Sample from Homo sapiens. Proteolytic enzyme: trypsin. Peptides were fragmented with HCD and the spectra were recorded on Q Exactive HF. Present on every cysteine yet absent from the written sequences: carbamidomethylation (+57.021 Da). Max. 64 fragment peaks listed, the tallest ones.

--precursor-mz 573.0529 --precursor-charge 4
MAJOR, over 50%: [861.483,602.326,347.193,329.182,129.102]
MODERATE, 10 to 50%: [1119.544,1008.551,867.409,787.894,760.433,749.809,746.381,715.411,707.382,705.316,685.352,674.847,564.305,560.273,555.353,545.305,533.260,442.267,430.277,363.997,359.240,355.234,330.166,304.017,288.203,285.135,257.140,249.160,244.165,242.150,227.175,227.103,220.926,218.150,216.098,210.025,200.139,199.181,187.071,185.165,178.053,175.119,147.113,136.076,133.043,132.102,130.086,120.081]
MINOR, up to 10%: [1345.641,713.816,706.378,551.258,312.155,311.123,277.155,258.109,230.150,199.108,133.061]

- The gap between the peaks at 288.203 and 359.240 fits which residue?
  It works out to 71.037, which fits alanine (A) (residue mass 71.037).

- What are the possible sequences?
  KTPEASAIGLHQDPELGDAALR (99%)

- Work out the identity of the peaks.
  175.12,y1
288.20,y2
359.24,y3
430.28,y4
545.31,y5
602.33,y6
715.41,y7
746.38,y14++
230.15,b2
685.35,b7
674.85,b13++
787.89,b15++
242.15,int AIG
258.11,int DAA
329.18,int SAIG
355.23,int AIGL

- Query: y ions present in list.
  y1, y2, y3, y4, y5, y6, y7 and y14.

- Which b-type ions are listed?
  b2, b7, b13 and b15.

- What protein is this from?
  Phosphatidylinositol-3,5-bisphosphate 3-phosphatase MTMR3 (MTMR3, Q13615), residues 730 to 751.